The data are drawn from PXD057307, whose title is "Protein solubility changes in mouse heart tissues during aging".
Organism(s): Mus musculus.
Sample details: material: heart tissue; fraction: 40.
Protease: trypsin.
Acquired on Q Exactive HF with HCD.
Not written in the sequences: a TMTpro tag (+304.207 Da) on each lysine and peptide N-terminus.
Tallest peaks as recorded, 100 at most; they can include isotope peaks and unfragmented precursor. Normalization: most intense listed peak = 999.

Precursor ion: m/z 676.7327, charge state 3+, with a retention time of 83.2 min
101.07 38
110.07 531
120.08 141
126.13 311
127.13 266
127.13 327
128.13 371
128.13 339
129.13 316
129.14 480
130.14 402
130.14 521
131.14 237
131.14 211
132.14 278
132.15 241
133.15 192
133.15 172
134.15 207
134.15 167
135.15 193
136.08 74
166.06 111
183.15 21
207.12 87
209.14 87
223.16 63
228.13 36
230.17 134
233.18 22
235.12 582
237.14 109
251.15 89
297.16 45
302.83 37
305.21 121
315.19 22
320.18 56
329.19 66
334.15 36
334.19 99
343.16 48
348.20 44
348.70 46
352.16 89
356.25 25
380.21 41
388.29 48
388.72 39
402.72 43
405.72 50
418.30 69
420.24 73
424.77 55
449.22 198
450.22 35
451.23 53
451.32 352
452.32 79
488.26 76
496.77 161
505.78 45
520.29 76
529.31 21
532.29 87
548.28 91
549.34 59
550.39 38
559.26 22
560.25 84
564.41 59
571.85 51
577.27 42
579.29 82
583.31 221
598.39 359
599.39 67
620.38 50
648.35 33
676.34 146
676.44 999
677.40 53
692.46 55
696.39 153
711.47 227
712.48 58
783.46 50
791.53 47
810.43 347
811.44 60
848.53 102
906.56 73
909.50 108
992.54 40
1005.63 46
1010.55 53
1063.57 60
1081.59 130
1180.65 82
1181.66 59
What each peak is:
110.07 → imm H
130.14 → reporter
129.14 → reporter
130.14 → reporter
128.13 → reporter
598.39 → y2
451.32 → y1
810.43 → b4
128.13 → reporter
127.13 → reporter
129.13 → reporter
126.13 → reporter
132.14 → reporter
127.13 → reporter
132.15 → reporter
131.14 → reporter
711.47 → y3
583.31 → b2
131.14 → reporter
134.15 → reporter
135.15 → reporter
133.15 → reporter
133.15 → reporter
134.15 → reporter
696.39 → b3
120.08 → imm F
1081.59 → b7
305.21 → whole tag
237.14 → internal VH
909.50 → b5
848.53 → y4
251.15 → internal HL
209.14 → internal VH-CO
1180.65 → b8
452.32 → y1 isotope
136.08 → imm Y
420.24 → b1
599.39 → y2 isotope
223.16 → internal HL-CO
811.44 → b4 isotope
1063.57 → b7-H2O
1181.66 → b8 isotope
712.48 → y3 isotope
424.77 → y4++
1010.55 → b6
992.54 → b6-H2O
228.13 → internal LN
Plausible peptides:
* DYLNVTAVHLFK: 0.99
Chemical formula: C83[13C]14H152N18[15N]4O24 | Error: +3.0 ppm | Share of listed intensity explained: 66% | Protein match: Coagulation factor XIII A chain (F13a1, Q8BH61) | Protein positions: 44-55 | Taxon: Mus musculus